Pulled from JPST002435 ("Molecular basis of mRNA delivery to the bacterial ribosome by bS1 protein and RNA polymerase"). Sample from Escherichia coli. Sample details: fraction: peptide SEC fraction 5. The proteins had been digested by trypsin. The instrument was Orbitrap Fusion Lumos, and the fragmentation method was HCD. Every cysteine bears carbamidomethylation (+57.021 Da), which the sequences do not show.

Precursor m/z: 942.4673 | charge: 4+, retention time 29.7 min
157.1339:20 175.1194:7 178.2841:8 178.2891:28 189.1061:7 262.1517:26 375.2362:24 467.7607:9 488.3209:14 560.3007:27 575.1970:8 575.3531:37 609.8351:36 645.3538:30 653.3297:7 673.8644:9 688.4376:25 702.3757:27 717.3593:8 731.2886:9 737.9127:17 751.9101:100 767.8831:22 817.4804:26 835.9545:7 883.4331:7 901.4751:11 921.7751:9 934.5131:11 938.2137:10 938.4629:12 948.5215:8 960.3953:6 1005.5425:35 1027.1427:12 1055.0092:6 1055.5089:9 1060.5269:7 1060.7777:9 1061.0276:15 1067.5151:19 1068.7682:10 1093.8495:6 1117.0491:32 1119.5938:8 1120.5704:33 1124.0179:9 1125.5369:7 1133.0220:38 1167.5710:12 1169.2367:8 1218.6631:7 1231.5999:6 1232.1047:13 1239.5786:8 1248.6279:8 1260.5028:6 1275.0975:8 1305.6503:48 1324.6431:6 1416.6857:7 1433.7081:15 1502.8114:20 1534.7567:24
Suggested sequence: KALHEANAVGQVAGGVPAMCDGVTQGQDGMELSLLSR
Match probability: 0.99
Chemical formula: C156H260N48O54S3; Calculated mass: 3765.8237 Da; Precursor mass error: +4.4 ppm; Share of listed intensity explained: 83%; Cleavages seen: 24 of 36; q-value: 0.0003; Organism: Escherichia coli; Neutral mass: 3765.840 Da; Order taken from the database: K1-V9, G10-Q11, P17-A18, C20-G22
Fragment assignments: b16^2 (751.91); y12 (1305.65); y21^2 (1133.02); y5 (575.35); b12^2 (609.84); y9 (1005.54); y10 (1120.57); b23^2 (1117.05); b13^2 (645.35); b11^2 (560.30); b15^2 (702.38); y7 (817.48); y2 (262.15); y6 (688.44); y3 (375.24); y14 (1534.76); y14^2 (767.88); b16 (1502.81); b22^2 (1067.52); y13 (1433.71); y4 (488.32); b25^2+i (1232.10); parent-NH3^4+i (938.46); b31^3 (1027.14); b24^2 (1167.57); b9 (934.51); b19^2 (901.48); parent-NH3^4 (938.21); y21-H2O^2 (1124.02); b9^2 (467.76); b14^2 (673.86); internal-PAMCD (575.20); y13^2 (717.36); y11 (1248.63); y8 (948.52); b35^3 (1169.24); y25^2 (1275.10); y24^2 (1239.58); b11 (1119.59); y12^2 (653.33); b18^2 (835.95); b12 (1218.66); y1 (175.12); y13-NH3 (1416.69); y26^2 (1324.64); b25^2 (1231.60); b33^3 (1093.85)